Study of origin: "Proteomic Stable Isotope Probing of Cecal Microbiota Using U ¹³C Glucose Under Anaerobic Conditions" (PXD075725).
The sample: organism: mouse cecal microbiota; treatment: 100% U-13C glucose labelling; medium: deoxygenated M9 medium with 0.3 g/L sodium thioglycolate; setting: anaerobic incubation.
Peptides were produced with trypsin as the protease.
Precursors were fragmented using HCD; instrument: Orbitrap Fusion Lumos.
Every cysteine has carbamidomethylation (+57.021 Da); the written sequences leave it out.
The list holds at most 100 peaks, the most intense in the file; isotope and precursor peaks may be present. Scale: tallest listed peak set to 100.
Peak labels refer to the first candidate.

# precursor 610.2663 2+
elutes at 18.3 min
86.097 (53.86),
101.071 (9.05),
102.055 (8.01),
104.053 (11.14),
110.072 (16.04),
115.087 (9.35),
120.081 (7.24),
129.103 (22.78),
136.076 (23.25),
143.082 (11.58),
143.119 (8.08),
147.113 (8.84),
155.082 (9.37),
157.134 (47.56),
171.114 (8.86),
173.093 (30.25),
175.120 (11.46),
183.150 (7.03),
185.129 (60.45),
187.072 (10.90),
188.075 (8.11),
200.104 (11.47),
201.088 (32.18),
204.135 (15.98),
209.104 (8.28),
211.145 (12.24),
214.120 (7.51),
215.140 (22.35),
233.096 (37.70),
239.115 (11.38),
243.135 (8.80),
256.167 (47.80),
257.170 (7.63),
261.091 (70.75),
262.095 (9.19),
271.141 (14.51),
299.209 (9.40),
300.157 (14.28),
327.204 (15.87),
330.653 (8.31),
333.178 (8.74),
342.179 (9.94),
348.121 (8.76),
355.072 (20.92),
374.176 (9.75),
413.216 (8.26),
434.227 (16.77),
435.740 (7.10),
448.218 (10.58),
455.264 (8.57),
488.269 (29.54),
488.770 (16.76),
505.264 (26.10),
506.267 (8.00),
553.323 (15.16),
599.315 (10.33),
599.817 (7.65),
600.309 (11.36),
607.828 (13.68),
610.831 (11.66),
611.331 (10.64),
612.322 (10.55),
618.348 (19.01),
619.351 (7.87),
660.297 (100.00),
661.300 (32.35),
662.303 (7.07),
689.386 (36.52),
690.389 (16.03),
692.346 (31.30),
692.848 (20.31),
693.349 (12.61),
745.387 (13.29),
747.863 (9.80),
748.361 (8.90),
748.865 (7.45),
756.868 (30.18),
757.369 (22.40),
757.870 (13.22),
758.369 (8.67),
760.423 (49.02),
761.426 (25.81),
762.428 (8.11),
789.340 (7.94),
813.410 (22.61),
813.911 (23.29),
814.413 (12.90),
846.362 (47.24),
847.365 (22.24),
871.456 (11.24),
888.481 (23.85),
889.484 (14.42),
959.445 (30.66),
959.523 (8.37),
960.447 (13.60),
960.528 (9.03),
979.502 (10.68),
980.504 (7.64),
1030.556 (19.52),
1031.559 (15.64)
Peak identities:
86.097,immonium L/I
102.055,immonium E
104.053,immonium M
175.120,y1
233.096,a2
261.091,b2
262.095,b2 M+1
300.157,ELG internal
330.653,y6^2+
374.176,b3
448.218,y4
660.297,y6
661.300,y6 M+1
662.303,y6 M+2
789.340,y7
846.362,y8
847.365,y8 M+1
959.445,y9
960.447,y9 M+1
Peptide call: MELGEPDESGR (confidence 99%)
Calculated monoisotopic mass: 1218.5187 Da; Mass error: -0.5 ppm; Cleavages seen: 6 of 10; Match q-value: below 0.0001; Order taken from the database: M1-E2, P6-D7, E8-G10